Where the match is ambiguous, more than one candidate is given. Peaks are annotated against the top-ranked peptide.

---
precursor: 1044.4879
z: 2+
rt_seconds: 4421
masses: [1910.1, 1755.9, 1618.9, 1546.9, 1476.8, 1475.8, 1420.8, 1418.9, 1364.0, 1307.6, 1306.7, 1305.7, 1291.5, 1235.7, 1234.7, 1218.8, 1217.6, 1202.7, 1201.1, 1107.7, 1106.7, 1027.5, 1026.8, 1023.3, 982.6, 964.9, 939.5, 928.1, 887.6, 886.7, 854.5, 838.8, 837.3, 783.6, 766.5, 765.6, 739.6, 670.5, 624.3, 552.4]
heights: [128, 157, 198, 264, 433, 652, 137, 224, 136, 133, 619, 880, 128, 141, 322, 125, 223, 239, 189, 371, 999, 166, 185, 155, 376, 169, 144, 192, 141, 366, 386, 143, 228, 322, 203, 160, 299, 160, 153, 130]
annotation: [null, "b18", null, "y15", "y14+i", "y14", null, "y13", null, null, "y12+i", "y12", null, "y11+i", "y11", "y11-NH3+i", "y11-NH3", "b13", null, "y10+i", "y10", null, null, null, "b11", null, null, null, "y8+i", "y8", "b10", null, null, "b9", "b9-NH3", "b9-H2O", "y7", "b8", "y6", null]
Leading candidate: GNIDAAAGLAQGYFDGSFGEK - confident, 99%
Calculated monoisotopic mass: 2086.9596 Da; Precursor error: +0.8 ppm; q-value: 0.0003; Organism: Butyrivibrio fibrisolvens; Measured neutral mass: 2086.961 Da; Residues whose order the peaks leave open: G1-A6, G12-Y13, G16-F18, G19-K21

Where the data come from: Peptides were produced with trypsin as the protease. Peptides were fragmented with CID. Expect fragment mass errors of up to 0.5 m/z.